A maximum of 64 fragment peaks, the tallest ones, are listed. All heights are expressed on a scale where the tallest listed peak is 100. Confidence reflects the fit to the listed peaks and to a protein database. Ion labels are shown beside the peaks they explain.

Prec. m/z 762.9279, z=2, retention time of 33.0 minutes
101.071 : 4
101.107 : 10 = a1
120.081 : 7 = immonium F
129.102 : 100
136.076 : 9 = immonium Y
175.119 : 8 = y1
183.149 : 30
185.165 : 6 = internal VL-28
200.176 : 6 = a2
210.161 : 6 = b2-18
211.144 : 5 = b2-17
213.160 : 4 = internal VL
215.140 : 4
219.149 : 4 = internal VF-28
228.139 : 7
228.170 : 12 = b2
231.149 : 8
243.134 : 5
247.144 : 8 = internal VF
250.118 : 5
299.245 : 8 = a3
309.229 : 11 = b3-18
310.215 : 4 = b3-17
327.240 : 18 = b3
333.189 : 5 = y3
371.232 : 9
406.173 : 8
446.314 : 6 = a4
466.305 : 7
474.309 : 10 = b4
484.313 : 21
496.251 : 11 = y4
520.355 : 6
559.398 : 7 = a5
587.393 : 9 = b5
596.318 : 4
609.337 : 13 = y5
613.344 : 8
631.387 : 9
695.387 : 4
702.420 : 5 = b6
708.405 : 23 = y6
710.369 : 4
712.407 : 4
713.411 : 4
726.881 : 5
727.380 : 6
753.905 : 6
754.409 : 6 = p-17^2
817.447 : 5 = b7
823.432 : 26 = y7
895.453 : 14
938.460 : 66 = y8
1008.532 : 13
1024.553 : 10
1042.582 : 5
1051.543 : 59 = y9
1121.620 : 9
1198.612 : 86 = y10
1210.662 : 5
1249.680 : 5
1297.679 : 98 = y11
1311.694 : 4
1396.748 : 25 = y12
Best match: KVVFIDDVLYTGR
Conf.: 99%
Also possible: none
Chemical formula: C71H113N17O20 | Precursor mass error: +4.2 ppm | Explained intensity: 64% | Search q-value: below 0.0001 | Species: Cellulophaga lytica | Observed mass: 1523.841 Da
Likely interfering peptide: NYQLINAMFEKR, charge 2, m/z 763.90; its peaks: 406.173 (b3) | 710.369 (y5) | 895.453 (y7) | 1008.532 (y8) | 1121.620 (y9) | 1249.680 (y10)

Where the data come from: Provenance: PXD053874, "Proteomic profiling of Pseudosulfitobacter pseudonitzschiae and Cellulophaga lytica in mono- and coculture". Organisms in this study: Cellulophaga lytica and Pseudosulfitobacter pseudonitzschiae. Sample details: material: cells from agar colonies; medium: RMAR agar (1.2% agar). Enzyme: trypsin. Spectra were recorded on Orbitrap Exploris 480 using HCD fragmentation.